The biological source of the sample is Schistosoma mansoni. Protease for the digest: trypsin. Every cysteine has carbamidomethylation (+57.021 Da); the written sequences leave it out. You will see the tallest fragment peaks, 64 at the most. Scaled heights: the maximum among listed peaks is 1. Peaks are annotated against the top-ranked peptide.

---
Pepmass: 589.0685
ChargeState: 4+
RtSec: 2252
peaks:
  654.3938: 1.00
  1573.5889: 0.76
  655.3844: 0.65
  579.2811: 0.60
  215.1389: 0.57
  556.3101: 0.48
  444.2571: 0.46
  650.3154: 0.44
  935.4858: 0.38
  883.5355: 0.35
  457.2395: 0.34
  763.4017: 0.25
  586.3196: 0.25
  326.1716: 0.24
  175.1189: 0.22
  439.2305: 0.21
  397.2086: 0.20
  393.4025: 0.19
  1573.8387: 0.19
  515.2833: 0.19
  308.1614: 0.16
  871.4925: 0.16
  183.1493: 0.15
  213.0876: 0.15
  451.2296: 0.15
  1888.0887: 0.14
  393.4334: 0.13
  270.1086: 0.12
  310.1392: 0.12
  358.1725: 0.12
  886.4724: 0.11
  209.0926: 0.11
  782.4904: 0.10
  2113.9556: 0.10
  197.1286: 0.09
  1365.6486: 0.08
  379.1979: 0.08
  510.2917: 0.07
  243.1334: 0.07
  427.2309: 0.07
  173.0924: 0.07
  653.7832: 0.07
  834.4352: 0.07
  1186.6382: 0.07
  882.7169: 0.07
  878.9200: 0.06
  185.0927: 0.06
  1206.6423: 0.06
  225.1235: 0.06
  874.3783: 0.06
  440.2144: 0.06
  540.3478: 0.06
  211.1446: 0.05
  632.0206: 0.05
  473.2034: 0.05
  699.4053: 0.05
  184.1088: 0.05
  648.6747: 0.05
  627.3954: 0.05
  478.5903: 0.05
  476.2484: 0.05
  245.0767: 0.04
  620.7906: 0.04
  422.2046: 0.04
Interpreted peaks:
| m/z | ion |
|---|---|
| 175.1189 | y(1) |
| 444.2571 | y(4) |
| 654.3938 | y(6) |
| 782.4904 | y(7) |
| 883.5355 | y(8) |
| 358.1725 | b(3) |
| 457.2395 | b(4) |
| 556.3101 | b(5) |
| 655.3844 | b(6) |
| 427.2309 | y(4)-NH3 |
| 439.2305 | b(4)-H2O |
| 440.2144 | b(4)-NH3 |
| 310.1392 | internal PPD |
| 473.2034 | internal PPDY |
Best candidate: DNKVVVPPDYGNTATKPIPATR
ID confidence: strong, 90%
Mods: none
Explained intensity: 36%
Cleavages seen: 9 of 21
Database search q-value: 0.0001
Precursor neutral mass: 2352.245 Da
Stretches of unproven order: D1-K3, P7-A14, P17-I18, P19-T21